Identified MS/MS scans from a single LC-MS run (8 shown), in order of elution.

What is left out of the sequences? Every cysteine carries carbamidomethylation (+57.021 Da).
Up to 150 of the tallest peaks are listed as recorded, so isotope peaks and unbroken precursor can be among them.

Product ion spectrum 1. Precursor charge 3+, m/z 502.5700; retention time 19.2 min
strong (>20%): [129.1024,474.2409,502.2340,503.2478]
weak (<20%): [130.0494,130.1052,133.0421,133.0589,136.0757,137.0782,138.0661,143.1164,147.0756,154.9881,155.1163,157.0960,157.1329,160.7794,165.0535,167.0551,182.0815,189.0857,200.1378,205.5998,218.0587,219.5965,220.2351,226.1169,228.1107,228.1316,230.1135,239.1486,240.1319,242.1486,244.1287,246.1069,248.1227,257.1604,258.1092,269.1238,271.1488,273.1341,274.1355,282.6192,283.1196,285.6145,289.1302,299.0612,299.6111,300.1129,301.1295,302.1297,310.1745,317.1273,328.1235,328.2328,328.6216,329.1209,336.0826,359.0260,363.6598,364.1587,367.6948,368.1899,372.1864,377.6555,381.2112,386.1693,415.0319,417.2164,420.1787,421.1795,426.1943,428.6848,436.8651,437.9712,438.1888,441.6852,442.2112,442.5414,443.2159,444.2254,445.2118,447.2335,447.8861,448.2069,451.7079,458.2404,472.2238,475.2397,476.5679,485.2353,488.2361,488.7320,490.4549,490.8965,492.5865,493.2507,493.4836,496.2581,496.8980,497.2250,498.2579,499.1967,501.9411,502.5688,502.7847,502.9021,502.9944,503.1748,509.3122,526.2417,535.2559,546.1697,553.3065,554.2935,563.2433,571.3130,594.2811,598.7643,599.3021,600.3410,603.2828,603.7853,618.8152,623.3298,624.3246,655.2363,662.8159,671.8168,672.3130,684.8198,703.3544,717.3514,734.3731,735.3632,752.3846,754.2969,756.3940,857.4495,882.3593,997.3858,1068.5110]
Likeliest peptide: HYHCGVQDKAKY (firm, 99%)
Mods: only the fixed ones
Cleavages seen: 11 of 11
Source protein: PHD finger protein 6 (PHF6, Q8IWS0)
Taxon: Homo sapiens
Residues the ladder does not order: none
Peak assignments: imm C(cam) = 133.0421 | imm Y = 136.0757 | imm Y isotope = 137.0782 | y2-NH3²⁺ = 147.0756 | y1 = 182.0815 | b3²⁺ = 219.5965 | a2 = 273.1341 | a2 isotope = 274.1355 | b4²⁺ = 299.6111 | b4²⁺ isotope = 300.1129 | b2 = 301.1295 | b2 isotope = 302.1297 | y2 = 310.1745 | internal CGV = 317.1273 | b5²⁺ = 328.1235 | internal KAK = 328.2328 | b5²⁺ isotope = 328.6216 | b5²⁺ 2nd isotope = 329.1209 | y6-H2O²⁺ = 367.6948 | y6-NH3²⁺ = 368.1899 | internal QDK = 372.1864 | b6²⁺ = 377.6555 | y3 = 381.2112 | b3-H2O = 420.1787 | b3-H2O isotope = 421.1795 | b3 = 438.1888 | b7²⁺ = 441.6852 | parent-NH3³⁺ = 496.8980 | b8²⁺ = 499.1967 | parent³⁺ = 502.5688 | parent³⁺ isotope = 502.9021 | y4 = 509.3122 | y9-NH3²⁺ = 526.2417 | b9²⁺ = 563.2433 | y10-H2O²⁺ = 594.2811 | b10²⁺ = 598.7643 | y10²⁺ = 603.2828 | y10²⁺ isotope = 603.7853 | y5 = 624.3246 | b5 = 655.2363 | b11²⁺ = 662.8159 | y11²⁺ = 684.8198 | y6-H2O = 734.3731 | y6-NH3 = 735.3632 | y6 = 752.3846 | b6 = 754.2969 | b7 = 882.3593 | b8 = 997.3858 | y9 = 1068.5110

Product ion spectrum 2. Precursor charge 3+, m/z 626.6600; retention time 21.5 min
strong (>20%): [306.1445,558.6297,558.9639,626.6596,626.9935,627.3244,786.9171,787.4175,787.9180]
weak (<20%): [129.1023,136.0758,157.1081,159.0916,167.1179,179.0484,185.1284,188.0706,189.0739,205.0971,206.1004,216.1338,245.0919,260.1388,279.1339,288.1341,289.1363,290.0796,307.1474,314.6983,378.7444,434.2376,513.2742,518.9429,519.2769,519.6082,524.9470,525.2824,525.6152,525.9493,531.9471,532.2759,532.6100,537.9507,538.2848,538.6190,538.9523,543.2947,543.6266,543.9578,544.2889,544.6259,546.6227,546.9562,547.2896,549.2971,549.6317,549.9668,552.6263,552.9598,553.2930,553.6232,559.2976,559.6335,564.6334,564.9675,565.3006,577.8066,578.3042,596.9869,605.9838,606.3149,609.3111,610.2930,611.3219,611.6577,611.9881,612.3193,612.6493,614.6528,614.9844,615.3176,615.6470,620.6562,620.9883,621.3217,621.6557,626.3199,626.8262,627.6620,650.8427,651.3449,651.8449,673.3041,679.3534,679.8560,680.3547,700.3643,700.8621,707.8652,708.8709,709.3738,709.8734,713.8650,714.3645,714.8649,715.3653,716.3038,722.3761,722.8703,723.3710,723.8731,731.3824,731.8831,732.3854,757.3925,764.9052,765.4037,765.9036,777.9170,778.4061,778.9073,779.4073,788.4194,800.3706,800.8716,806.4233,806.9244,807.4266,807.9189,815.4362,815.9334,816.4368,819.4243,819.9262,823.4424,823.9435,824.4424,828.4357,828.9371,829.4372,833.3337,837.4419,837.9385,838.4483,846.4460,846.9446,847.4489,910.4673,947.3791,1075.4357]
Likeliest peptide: RITTRKTPCGEGSKTW (firm, 99%)
Mods: only the fixed ones
Cleavages seen: 7 of 15
Source protein: Small ribosomal subunit protein uS10 (RPS20, P60866)
Taxon: Homo sapiens
Residues the ladder does not order: R1-R5, T7-E11
Peak assignments: imm W = 159.0916 | y1 = 205.0971 | y1 isotope = 206.1004 | internal SK = 216.1338 | y2-H2O = 288.1341 | y2-H2O isotope = 289.1363 | y2 = 306.1445 | y2 isotope = 307.1474 | b5²⁺ = 314.6983 | b6²⁺ = 378.7444 | y3 = 434.2376 | b9-NH3²⁺ = 549.2971 | b10-NH3²⁺ = 577.8066 | b10-NH3²⁺ isotope = 578.3042 | parent-H2O³⁺ = 620.6562 | parent-NH3³⁺ = 620.9883 | parent-NH3³⁺ isotope = 621.3217 | parent-NH3³⁺ 2nd isotope = 621.6557 | parent³⁺ = 626.6596 | parent³⁺ isotope = 626.9935 | parent³⁺ 2nd isotope = 627.3244 | parent³⁺ 3rd isotope = 627.6620 | b11²⁺ = 650.8427 | b11²⁺ isotope = 651.3449 | b11²⁺ 2nd isotope = 651.8449 | b12²⁺ = 679.3534 | b12²⁺ isotope = 679.8560 | b12²⁺ 2nd isotope = 680.3547 | b13-H2O²⁺ = 713.8650 | b13-H2O²⁺ isotope = 714.3645 | b13-H2O²⁺ 2nd isotope = 714.8649 | b13-H2O²⁺ 3rd isotope = 715.3653 | b13²⁺ = 722.8703 | b13²⁺ isotope = 723.3710 | b13²⁺ 2nd isotope = 723.8731 | b14-H2O²⁺ = 777.9170 | b14-NH3²⁺ = 778.4061 | b14-NH3²⁺ isotope = 778.9073 | b14-NH3²⁺ 2nd isotope = 779.4073 | b14²⁺ = 786.9171 | b14²⁺ isotope = 787.4175 | b14²⁺ 2nd isotope = 787.9180 | b14²⁺ 3rd isotope = 788.4194 | b15-H2O²⁺ = 828.4357 | b15-H2O²⁺ isotope = 828.9371 | b15-H2O²⁺ 2nd isotope = 829.4372 | b15²⁺ = 837.4419 | b15²⁺ isotope = 837.9385

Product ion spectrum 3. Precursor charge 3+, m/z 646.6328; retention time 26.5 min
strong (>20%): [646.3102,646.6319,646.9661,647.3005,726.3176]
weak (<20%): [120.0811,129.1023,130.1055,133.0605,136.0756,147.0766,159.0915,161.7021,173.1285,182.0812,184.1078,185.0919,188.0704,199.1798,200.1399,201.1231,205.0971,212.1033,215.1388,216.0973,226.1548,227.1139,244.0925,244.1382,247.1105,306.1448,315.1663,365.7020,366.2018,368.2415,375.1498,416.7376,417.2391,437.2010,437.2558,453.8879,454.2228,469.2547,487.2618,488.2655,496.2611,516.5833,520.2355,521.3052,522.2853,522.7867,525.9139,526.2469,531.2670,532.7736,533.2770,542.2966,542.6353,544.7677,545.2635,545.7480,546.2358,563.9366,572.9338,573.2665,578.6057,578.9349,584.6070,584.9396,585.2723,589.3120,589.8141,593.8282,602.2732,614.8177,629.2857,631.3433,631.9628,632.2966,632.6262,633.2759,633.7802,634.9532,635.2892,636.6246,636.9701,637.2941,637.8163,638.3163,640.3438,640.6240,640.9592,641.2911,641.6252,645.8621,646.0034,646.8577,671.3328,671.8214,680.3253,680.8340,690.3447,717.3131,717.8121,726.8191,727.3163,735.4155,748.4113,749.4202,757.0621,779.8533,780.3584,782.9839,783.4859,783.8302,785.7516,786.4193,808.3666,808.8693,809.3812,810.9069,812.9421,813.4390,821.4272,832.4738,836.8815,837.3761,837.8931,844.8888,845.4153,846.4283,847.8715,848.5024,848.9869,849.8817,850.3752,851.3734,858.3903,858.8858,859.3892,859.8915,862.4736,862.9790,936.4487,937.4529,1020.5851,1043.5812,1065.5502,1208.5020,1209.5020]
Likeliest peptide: SRKDSRWGDRDSEGTW (firm, 99%)
Mods: none
Cleavages seen: 8 of 15
Source protein: Eukaryotic translation initiation factor 3 subunit A (EIF3A, Q14152)
Taxon: Homo sapiens
Residues the ladder does not order: S1-R2, S5-R6, W7-D9, R10-D11, S12-G14
Peak assignments: imm W = 159.0915 | y1 = 205.0971 | b2-NH3 = 227.1139 | b2 = 244.1382 | y2 = 306.1448 | b6²⁺ = 365.7020 | b6²⁺ isotope = 366.2018 | internal SEGT = 375.1498 | b4-H2O = 469.2547 | b4 = 487.2618 | b4 isotope = 488.2655 | b9²⁺ = 544.7677 | parent-H2O³⁺ = 640.6240 | parent-NH3³⁺ = 640.9592 | parent-NH3³⁺ isotope = 641.2911 | parent-NH3³⁺ 2nd isotope = 641.6252 | parent³⁺ = 646.6319 | parent³⁺ isotope = 646.9661 | parent³⁺ 2nd isotope = 647.3005 | b11-H2O²⁺ = 671.3328 | b11-NH3²⁺ = 671.8214 | b11²⁺ = 680.3253 | y12-H2O²⁺ = 717.3131 | y12-H2O²⁺ isotope = 717.8121 | y12²⁺ = 726.3176 | y12²⁺ isotope = 726.8191 | y12²⁺ 2nd isotope = 727.3163 | b13-NH3²⁺ = 779.8533 | b13-NH3²⁺ isotope = 780.3584 | y13²⁺ = 783.8302 | b14-NH3²⁺ = 808.3666 | b14-NH3²⁺ isotope = 808.8693 | y14²⁺ = 847.8715 | y7 = 850.3752 | y7 isotope = 851.3734 | b15-H2O²⁺ = 858.3903 | b15-NH3²⁺ = 858.8858 | b15-NH3²⁺ isotope = 859.3892 | b15-NH3²⁺ 2nd isotope = 859.8915 | y10 = 1208.5020 | y10 isotope = 1209.5020

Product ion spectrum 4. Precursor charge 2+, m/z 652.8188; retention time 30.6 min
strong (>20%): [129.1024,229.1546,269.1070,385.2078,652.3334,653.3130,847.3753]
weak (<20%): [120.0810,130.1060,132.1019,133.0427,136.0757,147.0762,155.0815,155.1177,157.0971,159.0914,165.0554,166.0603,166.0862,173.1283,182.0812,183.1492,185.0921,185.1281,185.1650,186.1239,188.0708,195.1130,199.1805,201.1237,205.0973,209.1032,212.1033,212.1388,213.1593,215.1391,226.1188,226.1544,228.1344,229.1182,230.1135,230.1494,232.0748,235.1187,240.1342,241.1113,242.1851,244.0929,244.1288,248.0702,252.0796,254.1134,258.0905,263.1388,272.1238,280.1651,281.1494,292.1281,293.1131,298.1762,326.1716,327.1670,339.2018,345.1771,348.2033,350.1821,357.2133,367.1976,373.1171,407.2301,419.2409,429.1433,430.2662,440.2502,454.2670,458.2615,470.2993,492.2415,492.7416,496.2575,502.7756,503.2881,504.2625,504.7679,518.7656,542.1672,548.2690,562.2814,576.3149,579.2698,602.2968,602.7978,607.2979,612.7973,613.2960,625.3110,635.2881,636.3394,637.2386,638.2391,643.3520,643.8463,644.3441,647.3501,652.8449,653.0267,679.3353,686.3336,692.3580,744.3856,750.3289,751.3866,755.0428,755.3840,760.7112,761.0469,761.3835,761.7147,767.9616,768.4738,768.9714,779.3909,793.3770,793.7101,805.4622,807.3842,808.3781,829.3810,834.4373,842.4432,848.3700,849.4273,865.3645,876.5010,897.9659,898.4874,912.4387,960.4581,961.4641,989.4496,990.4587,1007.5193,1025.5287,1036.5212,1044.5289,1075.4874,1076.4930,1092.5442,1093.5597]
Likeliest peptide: TKDLPIHACSY (firm, 99%)
Mods: only the fixed ones
Cleavages seen: 10 of 10
Source protein: Regulator of nonsense transcripts 1 (UPF1, Q92900)
Taxon: Homo sapiens
Residues the ladder does not order: none
Peak assignments: imm C(cam) = 133.0427 | imm Y = 136.0757 | y1 = 182.0812 | b2-H2O = 212.1388 | b2 = 230.1494 | internal DLP = 326.1716 | b3-H2O = 327.1670 | b3 = 345.1771 | internal PIH = 348.2033 | internal KDL = 357.2133 | internal PIHA = 419.2409 | y3 = 429.1433 | a4 = 430.2662 | b4-H2O = 440.2502 | internal KDLP = 454.2670 | b4 = 458.2615 | b9²⁺ = 518.7656 | b10²⁺ = 562.2814 | internal PIHAC = 579.2698 | y10²⁺ = 602.2968 | y10²⁺ isotope = 602.7978 | y5 = 637.2386 | y5 isotope = 638.2391 | y6 = 750.3289 | b7 = 805.4622 | y7 = 847.3753 | b8 = 876.5010 | y8 = 960.4581 | y8 isotope = 961.4641 | b9 = 1036.5212 | y9 = 1075.4874 | y9 isotope = 1076.4930

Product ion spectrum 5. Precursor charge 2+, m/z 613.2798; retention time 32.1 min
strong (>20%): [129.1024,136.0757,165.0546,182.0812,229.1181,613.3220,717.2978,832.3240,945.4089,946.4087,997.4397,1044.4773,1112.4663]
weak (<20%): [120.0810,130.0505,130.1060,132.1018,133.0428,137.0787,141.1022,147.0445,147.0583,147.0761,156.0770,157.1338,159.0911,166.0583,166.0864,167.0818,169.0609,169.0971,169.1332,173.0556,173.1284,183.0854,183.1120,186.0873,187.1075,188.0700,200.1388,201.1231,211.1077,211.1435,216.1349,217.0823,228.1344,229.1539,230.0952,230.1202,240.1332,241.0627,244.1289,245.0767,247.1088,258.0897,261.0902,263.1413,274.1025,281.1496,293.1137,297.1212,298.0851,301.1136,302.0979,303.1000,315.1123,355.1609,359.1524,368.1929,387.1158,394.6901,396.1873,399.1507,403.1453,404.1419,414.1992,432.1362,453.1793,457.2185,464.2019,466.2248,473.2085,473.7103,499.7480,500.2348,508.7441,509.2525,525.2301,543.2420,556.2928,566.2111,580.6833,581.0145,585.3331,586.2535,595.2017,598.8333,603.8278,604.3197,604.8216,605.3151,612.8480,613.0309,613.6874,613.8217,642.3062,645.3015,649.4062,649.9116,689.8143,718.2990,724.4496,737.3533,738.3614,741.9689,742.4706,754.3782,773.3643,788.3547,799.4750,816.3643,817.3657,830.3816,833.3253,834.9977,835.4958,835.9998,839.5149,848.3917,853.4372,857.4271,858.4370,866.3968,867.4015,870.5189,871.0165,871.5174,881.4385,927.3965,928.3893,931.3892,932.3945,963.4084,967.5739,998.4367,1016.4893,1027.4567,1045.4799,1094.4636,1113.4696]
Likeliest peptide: IDMERQGDVY (firm, 99%)
Mods: none
Cleavages seen: 9 of 9
Source protein: Double-stranded RNA-specific adenosine deaminase (ADAR, P55265)
Taxon: Homo sapiens
Residues the ladder does not order: none
Peak assignments: imm Y = 136.0757 | imm Y isotope = 137.0787 | internal GD = 173.0556 | y1 = 182.0812 | y1 isotope = 183.0854 | internal QG = 186.0873 | a2 = 201.1231 | b2-H2O = 211.1077 | b2 = 229.1181 | b2 isotope = 230.1202 | internal ME = 261.0902 | y2-H2O = 263.1413 | y2 = 281.1496 | internal QGD = 301.1136 | internal RQGD = 457.2185 | b8-H2O²⁺ = 464.2019 | b8²⁺ = 473.2085 | b8²⁺ isotope = 473.7103 | b5 = 645.3015 | y6 = 737.3533 | y6 isotope = 738.3614 | b6 = 773.3643 | b7 = 830.3816 | y7-H2O = 848.3917 | y7 = 866.3968 | y7 isotope = 867.4015 | b8-H2O = 927.3965 | b8 = 945.4089 | b8 isotope = 946.4087 | y8 = 997.4397 | y8 isotope = 998.4367 | b9-NH3 = 1027.4567 | b9 = 1044.4773 | b9 isotope = 1045.4799 | y9-H2O = 1094.4636 | y9 = 1112.4663 | y9 isotope = 1113.4696

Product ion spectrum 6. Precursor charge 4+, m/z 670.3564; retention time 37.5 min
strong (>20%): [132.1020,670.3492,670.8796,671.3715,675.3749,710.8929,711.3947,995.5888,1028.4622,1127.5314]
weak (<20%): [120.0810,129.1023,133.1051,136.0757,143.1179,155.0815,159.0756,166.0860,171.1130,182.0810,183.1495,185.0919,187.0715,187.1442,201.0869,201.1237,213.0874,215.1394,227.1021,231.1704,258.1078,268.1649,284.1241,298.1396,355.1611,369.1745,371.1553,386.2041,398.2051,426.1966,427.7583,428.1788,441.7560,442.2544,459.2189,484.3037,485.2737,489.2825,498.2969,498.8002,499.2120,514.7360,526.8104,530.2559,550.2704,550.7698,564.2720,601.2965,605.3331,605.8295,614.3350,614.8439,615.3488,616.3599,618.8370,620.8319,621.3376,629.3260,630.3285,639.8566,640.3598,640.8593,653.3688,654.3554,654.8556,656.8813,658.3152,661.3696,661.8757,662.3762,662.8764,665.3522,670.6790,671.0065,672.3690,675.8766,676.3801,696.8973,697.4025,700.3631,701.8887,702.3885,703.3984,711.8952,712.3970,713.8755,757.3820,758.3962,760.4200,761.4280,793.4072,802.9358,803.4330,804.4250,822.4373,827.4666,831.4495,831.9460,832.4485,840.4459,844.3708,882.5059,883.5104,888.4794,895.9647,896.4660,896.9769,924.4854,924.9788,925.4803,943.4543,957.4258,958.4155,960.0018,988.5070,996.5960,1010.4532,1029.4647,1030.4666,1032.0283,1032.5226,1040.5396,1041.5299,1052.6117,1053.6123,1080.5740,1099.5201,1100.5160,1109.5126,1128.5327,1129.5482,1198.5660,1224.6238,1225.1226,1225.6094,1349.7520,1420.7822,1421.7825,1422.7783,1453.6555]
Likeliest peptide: KKASAEGPLLGPEAAPSGEGAGSKGEAVL (firm, 99%)
Mods: none
Cleavages seen: 16 of 28
Source protein: Protein cholesin (CHLSN, Q9BRJ6)
Taxon: Homo sapiens
Residues the ladder does not order: A3-E6, G7-L9, P12-E13, P16-S17, G18-E19, K24-A27
Peak assignments: b2²⁺ = 129.1023 | y1 = 132.1020 | y1 isotope = 133.1051 | internal LG-CO = 143.1179 | internal GP = 155.0815 | internal AS = 159.0756 | internal LG = 171.1130 | internal PS = 185.0919 | internal EG = 187.0715 | internal AE = 201.0869 | internal PE = 227.1021 | y2 = 231.1704 | internal AEG = 258.1078 | internal GPL = 268.1649 | internal EGP = 284.1241 | internal PEA = 298.1396 | internal AEGP = 355.1611 | internal PEAA = 369.1745 | internal PSGE = 371.1553 | internal KGEA = 386.2041 | internal PSGEG = 428.1788 | b9²⁺ = 441.7560 | b9²⁺ isotope = 442.2544 | b10²⁺ = 498.2969 | b10²⁺ isotope = 498.8002 | internal PSGEGA = 499.2120 | b11²⁺ = 526.8104 | b6 = 615.3488 | b13²⁺ = 639.8566 | b13²⁺ isotope = 640.3598 | b13²⁺ 2nd isotope = 640.8593 | b7-H2O = 654.3554 | b14²⁺ = 675.3749 | b14²⁺ isotope = 675.8766 | b14²⁺ 2nd isotope = 676.3801 | b15-H2O²⁺ = 701.8887 | b15-H2O²⁺ isotope = 702.3885 | b15²⁺ = 710.8929 | b15²⁺ isotope = 711.3947 | b15²⁺ 2nd isotope = 711.8952 | b15²⁺ 3rd isotope = 712.3970 | y8 = 760.4200 | y8 isotope = 761.4280 | b17²⁺ = 802.9358 | b17²⁺ isotope = 803.4330 | b18-H2O²⁺ = 822.4373 | y9 = 831.4495 | y9 isotope = 832.4485 | b9 = 882.5059 | b9 isotope = 883.5104 | y10 = 888.4794 | b19²⁺ = 895.9647 | b19²⁺ isotope = 896.4660 | b20²⁺ = 924.4854 | b20²⁺ isotope = 924.9788 | b20²⁺ 2nd isotope = 925.4803 | b21²⁺ = 960.0018 | b22²⁺ = 988.5070 | b10 = 995.5888 | b10 isotope = 996.5960 | b23²⁺ = 1032.0283 | b23²⁺ isotope = 1032.5226 | b11 = 1052.6117 | b11 isotope = 1053.6123 | b27²⁺ = 1224.6238 | b27²⁺ isotope = 1225.1226 | b14 = 1349.7520 | b15 = 1420.7822 | b15 isotope = 1421.7825 | b15 2nd isotope = 1422.7783

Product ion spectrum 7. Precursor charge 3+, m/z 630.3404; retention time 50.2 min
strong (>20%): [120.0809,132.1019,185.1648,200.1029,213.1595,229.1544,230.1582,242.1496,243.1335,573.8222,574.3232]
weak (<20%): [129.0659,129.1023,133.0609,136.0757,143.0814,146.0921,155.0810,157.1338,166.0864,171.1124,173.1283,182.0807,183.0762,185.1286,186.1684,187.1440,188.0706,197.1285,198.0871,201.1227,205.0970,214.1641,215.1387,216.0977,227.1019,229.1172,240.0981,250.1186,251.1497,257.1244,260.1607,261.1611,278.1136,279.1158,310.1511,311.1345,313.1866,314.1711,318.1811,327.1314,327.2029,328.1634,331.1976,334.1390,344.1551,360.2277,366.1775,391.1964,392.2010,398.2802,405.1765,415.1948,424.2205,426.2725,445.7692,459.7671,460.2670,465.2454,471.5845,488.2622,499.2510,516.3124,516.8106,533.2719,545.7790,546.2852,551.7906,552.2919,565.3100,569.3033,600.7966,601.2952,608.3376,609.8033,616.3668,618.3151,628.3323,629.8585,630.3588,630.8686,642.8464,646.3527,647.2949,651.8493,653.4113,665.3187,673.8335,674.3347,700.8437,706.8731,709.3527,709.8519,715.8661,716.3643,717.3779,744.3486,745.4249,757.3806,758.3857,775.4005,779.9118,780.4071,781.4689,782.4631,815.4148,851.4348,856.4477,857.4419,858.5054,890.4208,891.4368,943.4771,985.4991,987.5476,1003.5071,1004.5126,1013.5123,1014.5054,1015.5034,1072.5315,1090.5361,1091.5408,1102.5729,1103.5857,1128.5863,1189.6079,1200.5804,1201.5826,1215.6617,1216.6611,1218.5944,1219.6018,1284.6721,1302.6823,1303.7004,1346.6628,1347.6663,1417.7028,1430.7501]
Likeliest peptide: IVFGEAKIEDLSQQAQL (firm, 99%)
Mods: none
Cleavages seen: 12 of 16
Source protein: Nascent polypeptide-associated complex subunit alpha (NACA, Q13765)
Taxon: Homo sapiens
Residues the ladder does not order: I1-V2, G4-K7
Peak assignments: imm F = 120.0809 | y1 = 132.1019 | a2 = 185.1648 | a2 isotope = 186.1684 | b2 = 213.1595 | b2 isotope = 214.1641 | y2-H2O = 242.1496 | y2-NH3 = 243.1335 | y2 = 260.1607 | y2 isotope = 261.1611 | y3-H2O = 313.1866 | y3-NH3 = 314.1711 | internal QQA = 328.1634 | y3 = 331.1976 | internal FGE = 334.1390 | internal SQQ = 344.1551 | b3 = 360.2277 | internal FGEA = 405.1765 | internal SQQA = 415.1948 | b10²⁺ = 551.7906 | b10²⁺ isotope = 552.2919 | b11²⁺ = 608.3376 | y11-NH3²⁺ = 628.3323 | b12-H2O²⁺ = 642.8464 | b12²⁺ = 651.8493 | b13-H2O²⁺ = 706.8731 | b7 = 745.4249 | b14²⁺ = 779.9118 | b14²⁺ isotope = 780.4071 | b8 = 858.5054 | b9 = 987.5476 | b10 = 1102.5729 | b10 isotope = 1103.5857 | b11 = 1215.6617 | b11 isotope = 1216.6611 | b12-H2O = 1284.6721 | b12 = 1302.6823 | b13 = 1430.7501

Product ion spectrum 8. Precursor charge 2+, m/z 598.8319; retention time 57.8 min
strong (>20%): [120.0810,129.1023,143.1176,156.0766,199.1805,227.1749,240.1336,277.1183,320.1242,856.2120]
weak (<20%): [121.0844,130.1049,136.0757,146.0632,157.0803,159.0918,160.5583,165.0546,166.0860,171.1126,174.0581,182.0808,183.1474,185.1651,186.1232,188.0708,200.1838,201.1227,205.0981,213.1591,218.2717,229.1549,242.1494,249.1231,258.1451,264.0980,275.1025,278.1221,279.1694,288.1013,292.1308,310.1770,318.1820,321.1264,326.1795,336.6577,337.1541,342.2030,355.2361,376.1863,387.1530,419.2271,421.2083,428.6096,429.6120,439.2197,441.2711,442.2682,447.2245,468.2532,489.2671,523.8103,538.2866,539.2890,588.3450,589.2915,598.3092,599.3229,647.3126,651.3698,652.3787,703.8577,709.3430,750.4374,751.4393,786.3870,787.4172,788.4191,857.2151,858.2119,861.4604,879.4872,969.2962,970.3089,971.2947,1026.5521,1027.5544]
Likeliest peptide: GLFEVLVEKY (firm, 99%)
Mods: none
Cleavages seen: 8 of 9
Source protein: SRSF protein kinase 1 (SRPK1, Q96SB4)
Taxon: Homo sapiens
Residues the ladder does not order: G1-L2
Peak assignments: imm F = 120.0810 | imm F isotope = 121.0844 | imm Y = 136.0757 | a2 = 143.1176 | b2 = 171.1126 | y1 = 182.0808 | y2 = 310.1770 | b3 = 318.1820 | internal EVL = 342.2030 | internal FEV = 376.1863 | a4 = 419.2271 | y3-H2O = 421.2083 | y3 = 439.2197 | internal EVLV = 441.2711 | b4 = 447.2245 | y4 = 538.2866 | y4 isotope = 539.2890 | y5 = 651.3698 | y5 isotope = 652.3787 | y6 = 750.4374 | y6 isotope = 751.4393 | y7-H2O = 861.4604 | y7 = 879.4872 | y8 = 1026.5521 | y8 isotope = 1027.5544

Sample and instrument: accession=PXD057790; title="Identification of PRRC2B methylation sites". Taxon: Homo sapiens. The sample: strain: HEK 293T; extract: chymotrypsin digest. Proteins were subjected to digestion with chymotrypsin. Precursors were fragmented using HCD; instrument: Q Exactive.